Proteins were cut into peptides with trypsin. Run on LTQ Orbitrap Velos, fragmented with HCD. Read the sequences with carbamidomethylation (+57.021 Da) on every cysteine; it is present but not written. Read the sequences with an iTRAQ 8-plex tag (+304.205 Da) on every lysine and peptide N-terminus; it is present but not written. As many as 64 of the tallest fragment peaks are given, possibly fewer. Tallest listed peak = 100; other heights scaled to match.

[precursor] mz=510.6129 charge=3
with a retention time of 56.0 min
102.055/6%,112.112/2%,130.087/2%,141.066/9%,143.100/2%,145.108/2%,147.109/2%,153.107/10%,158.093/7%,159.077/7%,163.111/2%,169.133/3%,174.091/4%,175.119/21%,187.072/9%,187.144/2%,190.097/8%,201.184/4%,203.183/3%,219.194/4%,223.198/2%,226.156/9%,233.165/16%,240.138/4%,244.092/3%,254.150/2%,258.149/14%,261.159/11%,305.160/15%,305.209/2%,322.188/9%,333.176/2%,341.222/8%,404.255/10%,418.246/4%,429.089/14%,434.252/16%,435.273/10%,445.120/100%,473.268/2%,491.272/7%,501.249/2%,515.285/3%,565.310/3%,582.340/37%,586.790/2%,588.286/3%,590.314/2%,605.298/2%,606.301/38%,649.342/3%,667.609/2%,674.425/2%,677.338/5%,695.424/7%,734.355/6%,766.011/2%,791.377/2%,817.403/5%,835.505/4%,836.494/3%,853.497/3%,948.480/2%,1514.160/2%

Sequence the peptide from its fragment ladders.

The precursor, m/z 510.6129 with charge state 3+, has neutral mass 1528.817 Da.

y ladder (C-terminus first), start = water + proton (19.018):
y1 175.119: +156.101 = R
y2 322.188: +147.069 = F
y3 435.273: +113.085 = L/I
y4 582.340: +147.067 = F
y5 695.424: +113.084 = L/I
y7 853.497: +158.073 = a mass that would fit A + S, or G + T
Final y -> MH+: 676.33 = an unread stretch

From a start of one proton (1.007), the b ions read from the N-terminal end:
b1 434.252: +433.245 = E with the terminal +304.21
b2 491.272: +57.020 = G
b3 606.301: +115.029 = D
b4 677.338: +71.037 = A
b5 734.355: +57.017 = G
b7 948.480: +214.125 = a mass that would fit L/I + T

Joining the ladders at b 734.355 and y 695.424: 101.05 = T

The match is the peptide EGDAGTIFLFR. Its calculated mass is 1528.819 Da. The mass differences alone cannot distinguish L from I.

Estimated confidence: very strong, 99%
Ion assignments: {"102.06": "E immonium", "141.07": "int GT-H2O", "158.09": "y1-NH3", "159.08": "int GT", "175.12": "y1", "187.07": "int DA", "233.17": "int IF-CO", "244.09": "int GDA", "261.16": "int IF", "305.16": "y2-NH3", "305.21": "cleaved tag", "322.19": "y2", "418.25": "y3-NH3", "434.25": "b1", "435.27": "y3", "473.27": "b2-H2O", "491.27": "b2", "565.31": "y4-NH3", "582.34": "y4", "588.29": "b3-H2O", "606.30": "b3", "649.34": "a4", "677.34": "b4", "695.42": "y5", "734.36": "b5", "817.40": "b6-H2O", "853.50": "y7", "948.48": "b7"}